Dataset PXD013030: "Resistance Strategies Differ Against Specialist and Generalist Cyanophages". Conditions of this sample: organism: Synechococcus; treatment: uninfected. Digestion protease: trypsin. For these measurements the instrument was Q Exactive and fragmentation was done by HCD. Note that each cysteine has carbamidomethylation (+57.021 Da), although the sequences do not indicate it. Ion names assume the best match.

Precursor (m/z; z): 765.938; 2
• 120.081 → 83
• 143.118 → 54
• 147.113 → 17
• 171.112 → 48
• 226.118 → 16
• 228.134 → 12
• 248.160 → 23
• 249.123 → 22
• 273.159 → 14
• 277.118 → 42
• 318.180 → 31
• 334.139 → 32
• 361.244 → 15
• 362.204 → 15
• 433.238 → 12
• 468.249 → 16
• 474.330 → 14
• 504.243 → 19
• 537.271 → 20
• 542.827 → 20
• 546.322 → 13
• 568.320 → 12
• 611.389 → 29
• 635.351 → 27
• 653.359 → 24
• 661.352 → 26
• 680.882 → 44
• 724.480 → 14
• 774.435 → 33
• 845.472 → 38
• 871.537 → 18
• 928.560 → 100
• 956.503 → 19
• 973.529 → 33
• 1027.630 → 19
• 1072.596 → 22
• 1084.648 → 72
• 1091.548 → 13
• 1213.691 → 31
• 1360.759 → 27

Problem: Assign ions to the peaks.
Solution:
  147.113 y1+ +K
  248.160 y2+ +T
  361.244 y3+ +L
  474.330 y4+ +L
  611.389 y5+ +H
  871.537 y7+ +FI
  928.560 y8+ +G
  1027.630 y9+ +V
  1084.648 y10+ +G
  542.827 y10++
  1213.691 y11+ +E
  1360.759 y12+ +F
  680.882 y12++
  171.112 b2+ +AV
  318.180 b3+ +F
  504.243 b5+ +EG
  143.118 a2+
  249.123 internal FE-CO
  277.118 internal FE
  334.139 internal FEG
  120.081 immonium F

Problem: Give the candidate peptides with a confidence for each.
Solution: AVFEGVGFIHLLTK
Estimated probability: 99%
Another precursor seems to contribute: NPGAVTLPQGSSLVQAIDLAGGTK, 3+, precursor 765.42. Ions: y4+ 362.204, y5+ 433.238, y6+ 546.322, b7+ 653.359, y7+ 661.352, y8+ 774.435, y9+ 845.472, y10+ 973.529, y11+ 1072.596